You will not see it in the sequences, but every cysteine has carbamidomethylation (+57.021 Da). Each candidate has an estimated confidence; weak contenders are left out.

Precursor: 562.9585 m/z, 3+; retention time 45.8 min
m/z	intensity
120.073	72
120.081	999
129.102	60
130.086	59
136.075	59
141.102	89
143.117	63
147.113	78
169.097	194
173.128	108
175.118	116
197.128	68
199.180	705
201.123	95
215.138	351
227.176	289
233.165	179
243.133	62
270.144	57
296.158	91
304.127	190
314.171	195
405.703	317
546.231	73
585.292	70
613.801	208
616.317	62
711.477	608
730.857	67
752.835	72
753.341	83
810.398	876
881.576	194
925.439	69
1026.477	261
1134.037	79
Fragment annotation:
immonium F: 120.08
y_6+: 810.40
a_2+: 199.18
internal LT: 215.14
y_6++: 405.70
b_2+: 227.18
y_8+: 1026.48
y_10++: 613.80
y_1+: 175.12
internal SL-CO: 173.13
internal SL: 201.12
y_4+: 585.29
y_7+: 925.44
internal LT-H2O: 197.13
y_12++: 730.86
Peptide: LLFSSLTDPQSWHR - firm, 99%
Mods: none
Formula: C77H115N21O22
Calculated mass: 1685.8526 Da
Mass error: +0.7 ppm
Explained intensity: 64%
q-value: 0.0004
Protein match: MTOR-associated protein MEAK7 (NEZAVI_LOCUS4621, A0A9P0H1P0)
Order taken from the database: F3-S4, S5-L6, P9-Q10, S11-H13

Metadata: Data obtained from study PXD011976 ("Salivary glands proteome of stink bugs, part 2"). The biological source of the sample is Nezara viridula. Sample conditions: material: salivary glands; sex and stage: mature female; extract: soluble protein extract, trypsin digest. The proteins underwent trypsin digestion. What were the spectra measured on? Q Exactive Plus.